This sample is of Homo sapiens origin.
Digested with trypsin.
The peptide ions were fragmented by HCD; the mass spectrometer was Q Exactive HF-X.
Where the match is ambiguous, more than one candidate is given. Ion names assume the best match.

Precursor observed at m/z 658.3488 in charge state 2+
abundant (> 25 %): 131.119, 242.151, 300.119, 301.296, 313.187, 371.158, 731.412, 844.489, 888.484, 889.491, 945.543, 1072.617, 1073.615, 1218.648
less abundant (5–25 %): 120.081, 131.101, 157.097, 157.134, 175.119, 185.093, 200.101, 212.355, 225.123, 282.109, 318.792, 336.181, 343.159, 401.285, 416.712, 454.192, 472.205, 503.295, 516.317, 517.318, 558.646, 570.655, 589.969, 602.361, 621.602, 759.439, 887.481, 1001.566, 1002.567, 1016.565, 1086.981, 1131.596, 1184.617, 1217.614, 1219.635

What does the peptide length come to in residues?
Residue count: 12.

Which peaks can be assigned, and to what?
175.119 is y1 +R; 503.295 is y4 +QSL; 602.361 is y5 +V; 731.412 is y6 +E; 844.489 is y7 +L; 945.543 is y8 +T; 1016.565 is y9 +A; 1131.596 is y10 +D; 1218.648 is y11 +S; 185.093 is b2 +PS; 300.119 is b3 +D; 371.158 is b4 +A; 472.205 is b5 +T; 282.109 is b3-18; 454.192 is b5-18; 157.097 is a2; 343.159 is a4

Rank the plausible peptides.
PSDATLEVQSLR
Est. probability: 0.99

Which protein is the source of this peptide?
Aggrecan core protein (ACAN, P16112), residues 113 to 124.

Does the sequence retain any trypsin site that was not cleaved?
The peptide contains none.

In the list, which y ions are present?
y1, y4, y5, y6, y7, y8, y9, y10 and y11.